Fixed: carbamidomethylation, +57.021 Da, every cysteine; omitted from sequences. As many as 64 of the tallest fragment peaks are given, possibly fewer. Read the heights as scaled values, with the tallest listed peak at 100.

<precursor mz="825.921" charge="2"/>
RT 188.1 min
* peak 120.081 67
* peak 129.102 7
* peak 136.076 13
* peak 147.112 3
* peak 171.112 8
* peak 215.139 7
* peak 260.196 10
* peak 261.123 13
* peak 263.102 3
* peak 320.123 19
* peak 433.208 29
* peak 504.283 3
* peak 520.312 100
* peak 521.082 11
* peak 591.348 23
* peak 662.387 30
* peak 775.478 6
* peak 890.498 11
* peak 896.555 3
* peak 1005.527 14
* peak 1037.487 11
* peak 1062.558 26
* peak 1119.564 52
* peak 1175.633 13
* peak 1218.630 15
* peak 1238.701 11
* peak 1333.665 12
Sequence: LGFDVNDDIAAPYIK
How sure: very high, 99%
Matched intensity: 84%; Backbone bonds with an ion: 12 of 14; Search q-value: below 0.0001
Peak labels: 120.081 immonium F; 129.102 y1-18; 136.076 immonium Y; 147.112 y1; 171.112 b2; 260.196 y2; 261.123 PY internal; 263.102 FD internal; 320.123 GFD internal; 433.208 b4; 520.312 y4; 591.348 y5; 662.387 y6; 775.478 y7; 890.498 y8; 1005.527 y9; 1119.564 y10; 1218.630 y11; 1333.665 y12

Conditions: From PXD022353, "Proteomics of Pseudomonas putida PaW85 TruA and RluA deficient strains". The sample was taken from Pseudomonas putida KT2440. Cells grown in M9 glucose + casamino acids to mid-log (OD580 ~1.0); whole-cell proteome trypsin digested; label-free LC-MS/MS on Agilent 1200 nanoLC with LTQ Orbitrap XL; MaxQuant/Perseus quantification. Experimental condition: strain: PaW85 (KT2440 isogenic); material: whole cells; genotype: rluA deletion; medium: M9 glucose + casamino acids; time: mid-log phase. Proteins were proteolysed with trypsin. The experiment used LTQ Orbitrap XL as its mass spectrometer.